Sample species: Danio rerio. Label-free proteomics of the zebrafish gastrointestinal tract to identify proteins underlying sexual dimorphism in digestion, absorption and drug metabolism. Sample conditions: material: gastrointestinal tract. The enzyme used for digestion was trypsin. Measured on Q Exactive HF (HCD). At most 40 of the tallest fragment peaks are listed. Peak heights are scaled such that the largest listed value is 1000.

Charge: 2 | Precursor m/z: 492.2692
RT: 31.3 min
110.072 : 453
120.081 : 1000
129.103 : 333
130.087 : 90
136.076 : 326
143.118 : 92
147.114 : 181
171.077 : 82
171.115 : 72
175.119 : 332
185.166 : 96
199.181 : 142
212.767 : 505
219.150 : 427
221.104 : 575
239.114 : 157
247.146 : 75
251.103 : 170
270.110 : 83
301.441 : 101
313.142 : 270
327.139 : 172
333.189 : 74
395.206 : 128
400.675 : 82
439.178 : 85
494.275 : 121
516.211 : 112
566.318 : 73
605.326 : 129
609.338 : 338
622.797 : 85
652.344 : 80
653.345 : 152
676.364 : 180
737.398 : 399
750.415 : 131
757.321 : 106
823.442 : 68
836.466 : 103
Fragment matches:
175.12  y1 +R
333.19  y3 +AS
609.34  y5 +YL
737.40  y6 +Q
836.47  y7 +V
247.15  b2 +FV
219.15  a2
120.08  immonium F
136.08  immonium Y
Sequence: FVQYLASR
Estimated probability: 0.99
Other contenders: none found
Precursor mass error: +0.2 ppm; Share of listed intensity explained: 38%; Backbone bonds with an ion: 5 of 7; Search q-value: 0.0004; From protein: Phosphatidylinositol binding clathrin assembly protein a isoform X1 (picalma, A0AC58GJ72); Protein positions: 93-100; Organism: Danio rerio